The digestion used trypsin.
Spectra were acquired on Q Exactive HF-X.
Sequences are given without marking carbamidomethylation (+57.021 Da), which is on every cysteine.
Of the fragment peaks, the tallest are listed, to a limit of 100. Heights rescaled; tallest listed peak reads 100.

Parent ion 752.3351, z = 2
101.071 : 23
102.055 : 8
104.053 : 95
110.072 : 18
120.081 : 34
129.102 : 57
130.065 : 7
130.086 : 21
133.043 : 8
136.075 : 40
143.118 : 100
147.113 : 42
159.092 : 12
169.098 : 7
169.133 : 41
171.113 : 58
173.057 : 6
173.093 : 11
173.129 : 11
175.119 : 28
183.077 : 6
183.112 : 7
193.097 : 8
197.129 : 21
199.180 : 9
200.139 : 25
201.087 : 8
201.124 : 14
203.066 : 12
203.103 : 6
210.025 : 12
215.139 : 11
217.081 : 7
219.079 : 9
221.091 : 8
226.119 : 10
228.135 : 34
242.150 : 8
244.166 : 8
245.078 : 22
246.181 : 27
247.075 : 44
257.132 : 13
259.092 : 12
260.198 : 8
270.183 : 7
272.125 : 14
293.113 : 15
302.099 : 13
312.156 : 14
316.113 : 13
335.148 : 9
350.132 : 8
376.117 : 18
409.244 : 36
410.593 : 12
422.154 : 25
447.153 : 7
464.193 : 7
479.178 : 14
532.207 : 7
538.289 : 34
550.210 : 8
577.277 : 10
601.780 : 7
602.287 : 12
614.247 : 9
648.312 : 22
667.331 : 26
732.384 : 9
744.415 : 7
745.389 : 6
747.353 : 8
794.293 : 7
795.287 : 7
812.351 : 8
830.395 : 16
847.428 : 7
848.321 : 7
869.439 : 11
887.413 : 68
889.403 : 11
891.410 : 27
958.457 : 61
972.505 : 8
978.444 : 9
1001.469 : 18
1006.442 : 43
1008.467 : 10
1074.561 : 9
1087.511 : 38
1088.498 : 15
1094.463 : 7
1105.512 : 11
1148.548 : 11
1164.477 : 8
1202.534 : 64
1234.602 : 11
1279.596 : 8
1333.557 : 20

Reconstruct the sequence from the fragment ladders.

The precursor ion at m/z 752.3351 carries charge 2+, so its neutral mass is 1502.656 Da.

From the C-terminus, the y series, with water plus one proton (19.018) as its origin:
y1 147.113: +128.095 = K
y2 246.181: +99.068 = V
y3 409.244: +163.063 = Y
y4 538.289: +129.045 = E
y5 667.331: +129.042 = E
y6 830.395: +163.064 = Y
y7 887.413: +57.018 = G
y8 958.457: +71.044 = A
y9 1087.511: +129.054 = E
y10 1202.534: +115.023 = D
y11 1333.557: +131.023 = M
Step from the last y ion to MH+: 170.11 = a gap, perhaps A + V, or G + L/I

Result: {170.11}MDEAGYEEYVK, incomplete where a mass is shown.

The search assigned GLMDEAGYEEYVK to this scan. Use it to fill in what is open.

Gap 170.11 -> GL (170.106)
Its calculated mass is 1502.660 Da, and the precursor gives 1502.656.

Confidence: 99%
Assigned peaks: 147.113 is y1; 246.181 is y2; 409.244 is y3; 538.289 is y4; 667.331 is y5; 830.395 is y6; 887.413 is y7; 958.457 is y8; 1087.511 is y9; 1202.534 is y10; 1333.557 is y11; 171.113 is b2; 129.102 is y1-H2O; 130.086 is y1-NH3; 143.118 is a2; 316.113 is int. DEA; 376.117 is int. MDE; 422.154 is int. YEE; 447.153 is int. MDEA; 479.178 is int. GYEE; 102.055 is imm E; 104.053 is imm M; 136.075 is imm Y